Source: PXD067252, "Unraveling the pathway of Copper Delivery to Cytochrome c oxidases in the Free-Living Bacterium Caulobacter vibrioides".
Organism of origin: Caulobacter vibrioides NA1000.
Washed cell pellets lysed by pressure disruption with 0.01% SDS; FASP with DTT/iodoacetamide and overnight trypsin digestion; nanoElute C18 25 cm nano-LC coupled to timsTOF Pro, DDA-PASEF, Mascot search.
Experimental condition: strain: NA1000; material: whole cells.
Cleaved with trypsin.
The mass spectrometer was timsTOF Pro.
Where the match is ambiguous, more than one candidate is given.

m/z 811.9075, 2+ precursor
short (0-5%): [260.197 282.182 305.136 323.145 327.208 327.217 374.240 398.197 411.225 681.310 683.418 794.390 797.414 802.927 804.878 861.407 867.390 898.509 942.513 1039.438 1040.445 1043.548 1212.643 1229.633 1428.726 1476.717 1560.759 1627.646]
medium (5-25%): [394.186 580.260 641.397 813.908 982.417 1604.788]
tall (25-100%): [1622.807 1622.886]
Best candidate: HGQAWTWDGPINLK
Reliability: very high, 99%
Elemental formula: C75H107N21O20
Theoretical neutral mass: 1621.8001 Da
Precursor error: +0.2 ppm
Share of listed intensity explained: 65%
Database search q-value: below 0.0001
Neutral mass: 1621.800 Da
Order not shown by the fragments: H1-G2, P10-I11, L13-K14
Peaks accounted for:
| m/z | ion |
|---|---|
| 1622.807 | parent |
| 641.397 | y6 |
| 580.260 | b5 |
| 982.417 | b8 |
| 394.186 | b4 |
| 681.310 | b6 |
| 374.240 | y3 |
| 1043.548 | y9 |
| 1428.726 | y12 |
| 323.145 | b3 |
| 867.390 | b7 |
| 942.513 | y8 |
| 1039.438 | b9 |
| 1229.633 | y10 |
| 260.197 | y2 |
| 305.136 | b3-H2O |